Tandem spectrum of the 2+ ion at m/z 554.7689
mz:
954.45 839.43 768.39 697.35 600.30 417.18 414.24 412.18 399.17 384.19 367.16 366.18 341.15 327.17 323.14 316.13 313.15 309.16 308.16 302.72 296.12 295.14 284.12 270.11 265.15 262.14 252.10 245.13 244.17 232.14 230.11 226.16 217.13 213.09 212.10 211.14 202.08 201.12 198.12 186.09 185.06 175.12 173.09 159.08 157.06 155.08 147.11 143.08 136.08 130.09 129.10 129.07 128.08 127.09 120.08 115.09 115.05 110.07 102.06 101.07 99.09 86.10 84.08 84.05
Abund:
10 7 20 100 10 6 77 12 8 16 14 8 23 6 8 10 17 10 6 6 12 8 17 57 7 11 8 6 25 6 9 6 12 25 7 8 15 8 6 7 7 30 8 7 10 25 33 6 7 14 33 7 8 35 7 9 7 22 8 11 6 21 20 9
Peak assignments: 147.11 (y1 +K); 244.17 (y2 +P); 414.24 (y4 +P[Oxidation]G); 600.30 (y6 +GE); 697.35 (y7 +P); 768.39 (y8 +A); 839.43 (y9 +A); 954.45 (y10 +D); 155.08 (b2 +GP); 270.11 (b3 +D); 341.15 (b4 +A); 412.18 (b5 +A); 129.10 (y1-18); 130.09 (y1-17); 226.16 (y2-18); 252.10 (b3-18); 323.14 (b4-18); 127.09 (a2); 313.15 (a4); 384.19 (a5); 115.09 (int. AA-28); 143.08 (int. AA); 213.09 (int. PD); 284.12 (int. PDA); 84.05 (Imm-E-18); 84.08 (Imm-K-17); 102.06 (Imm-E)
Peptide call: GPDAAPGEP[Oxidation]GPK, more likely than not, 75%

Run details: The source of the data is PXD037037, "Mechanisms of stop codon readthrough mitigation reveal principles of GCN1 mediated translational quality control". Organisms in this study: Caenorhabditis elegans and Homo sapiens. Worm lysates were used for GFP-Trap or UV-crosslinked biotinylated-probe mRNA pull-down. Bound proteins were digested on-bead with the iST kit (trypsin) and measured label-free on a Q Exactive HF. Digestion: trypsin. These are HCD spectra acquired on Q Exactive HF.